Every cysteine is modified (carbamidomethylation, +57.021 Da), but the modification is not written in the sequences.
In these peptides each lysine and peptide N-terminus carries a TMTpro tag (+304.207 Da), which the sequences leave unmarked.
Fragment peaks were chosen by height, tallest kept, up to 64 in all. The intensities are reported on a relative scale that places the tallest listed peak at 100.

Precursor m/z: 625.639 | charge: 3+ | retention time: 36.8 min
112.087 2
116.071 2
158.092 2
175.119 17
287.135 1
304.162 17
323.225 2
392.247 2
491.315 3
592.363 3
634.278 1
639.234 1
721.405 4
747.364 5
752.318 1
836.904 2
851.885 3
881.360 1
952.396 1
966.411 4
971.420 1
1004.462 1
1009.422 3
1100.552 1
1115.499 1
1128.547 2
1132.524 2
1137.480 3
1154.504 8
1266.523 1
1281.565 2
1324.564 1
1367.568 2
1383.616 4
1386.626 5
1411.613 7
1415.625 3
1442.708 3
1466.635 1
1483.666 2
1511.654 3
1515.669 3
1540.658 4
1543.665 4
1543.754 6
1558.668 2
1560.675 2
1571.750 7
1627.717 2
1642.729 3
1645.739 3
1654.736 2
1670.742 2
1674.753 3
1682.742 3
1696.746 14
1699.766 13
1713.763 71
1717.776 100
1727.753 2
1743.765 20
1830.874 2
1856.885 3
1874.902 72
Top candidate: SVTEQGAELSNEER with a sodium ion in place of a proton (+21.982 Da); the site is not settled
Posterior probability: 0.90
Protein: 14-3-3 protein zeta/delta (Ywhaz, P63102)
Fragment matches: y1 at 175.119; y2 at 304.162; y5 at 634.278; y6 at 747.364; y9 at 1004.462; y10 at 1132.524; y13 at 1483.666; b1 at 392.247; b2 at 491.315; b3 at 592.363; b8 at 1128.547; b11 at 1442.708; b12 at 1571.750; y1-NH3 at 158.092; y2-NH3 at 287.135; y10-NH3 at 1115.499; y11-NH3 at 1266.523; y12-NH3 at 1367.568; y13-NH3 at 1466.635; a8 at 1100.552; a12 at 1543.754; precursor at 1874.902; imm(R-NH3) at 112.087

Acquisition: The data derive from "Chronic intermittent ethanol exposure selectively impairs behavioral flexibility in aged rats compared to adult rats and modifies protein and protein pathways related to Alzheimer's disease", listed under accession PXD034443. Sample from Rattus norvegicus. Recorded for this sample: material: hippocampus; time: aged (70 weeks old at start); tmt mix: ethanol gavage and water gavage rats; fraction: 4. The proteins underwent trypsin digestion. MS instrument: Q Exactive HF.